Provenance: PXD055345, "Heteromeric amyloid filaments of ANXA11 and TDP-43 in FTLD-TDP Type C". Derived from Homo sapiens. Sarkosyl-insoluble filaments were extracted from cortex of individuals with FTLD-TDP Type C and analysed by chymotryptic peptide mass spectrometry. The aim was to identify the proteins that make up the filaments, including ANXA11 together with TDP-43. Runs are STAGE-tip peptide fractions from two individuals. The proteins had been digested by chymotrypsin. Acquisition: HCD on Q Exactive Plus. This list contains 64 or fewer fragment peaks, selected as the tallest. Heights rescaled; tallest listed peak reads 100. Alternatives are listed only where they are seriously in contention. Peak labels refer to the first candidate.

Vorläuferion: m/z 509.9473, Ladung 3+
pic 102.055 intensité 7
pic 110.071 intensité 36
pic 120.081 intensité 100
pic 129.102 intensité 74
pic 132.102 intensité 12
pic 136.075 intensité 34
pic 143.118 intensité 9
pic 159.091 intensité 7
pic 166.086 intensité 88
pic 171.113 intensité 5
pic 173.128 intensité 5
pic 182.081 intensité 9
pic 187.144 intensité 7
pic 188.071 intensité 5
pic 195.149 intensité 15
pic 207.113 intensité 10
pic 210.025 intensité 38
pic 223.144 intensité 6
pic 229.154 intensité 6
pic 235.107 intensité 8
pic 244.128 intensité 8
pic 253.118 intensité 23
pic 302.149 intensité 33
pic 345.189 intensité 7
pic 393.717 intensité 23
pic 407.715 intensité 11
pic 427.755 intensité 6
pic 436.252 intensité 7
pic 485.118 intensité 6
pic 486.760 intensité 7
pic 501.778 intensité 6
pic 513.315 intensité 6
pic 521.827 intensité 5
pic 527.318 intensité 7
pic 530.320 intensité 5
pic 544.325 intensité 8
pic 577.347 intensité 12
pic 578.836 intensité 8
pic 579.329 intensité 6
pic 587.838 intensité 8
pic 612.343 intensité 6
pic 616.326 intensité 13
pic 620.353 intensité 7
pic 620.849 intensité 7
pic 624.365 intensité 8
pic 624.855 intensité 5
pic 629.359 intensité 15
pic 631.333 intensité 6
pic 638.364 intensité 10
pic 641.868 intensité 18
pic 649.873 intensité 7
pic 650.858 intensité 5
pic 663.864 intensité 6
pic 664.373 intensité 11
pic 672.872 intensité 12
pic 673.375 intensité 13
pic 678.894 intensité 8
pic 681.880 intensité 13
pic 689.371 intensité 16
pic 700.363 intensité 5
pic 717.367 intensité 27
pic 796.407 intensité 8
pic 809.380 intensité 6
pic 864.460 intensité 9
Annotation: 166.09 -> y1, 253.12 -> y2, 864.46 -> y8, 700.36 -> y13^2, 244.13 -> b2, 527.32 -> b5, 664.37 -> b6, 544.33 -> b10^2, 587.84 -> b11^2, 638.36 -> b12^2, 681.88 -> b13^2, 235.11 -> y2-H2O, 578.84 -> b11-H2O^2, 579.33 -> b11-NH3^2, 629.36 -> b12-H2O^2, 672.87 -> b13-H2O^2, 673.38 -> b13-NH3^2, 143.12 -> internal LG-CO, 171.11 -> internal LG, 612.34 -> internal PRAVST, 110.07 -> imm(H), 120.08 -> imm(F)
Suggested sequence: KDLGLHPRAVSTSF (99%)
Mods: none
Theoretical neutral mass: 1526.8205 Da
Error: -0.3 ppm
Explained intensity: 44%
Bond coverage: 8 of 13
Species: Homo sapiens
Measured neutral mass: 1526.820 Da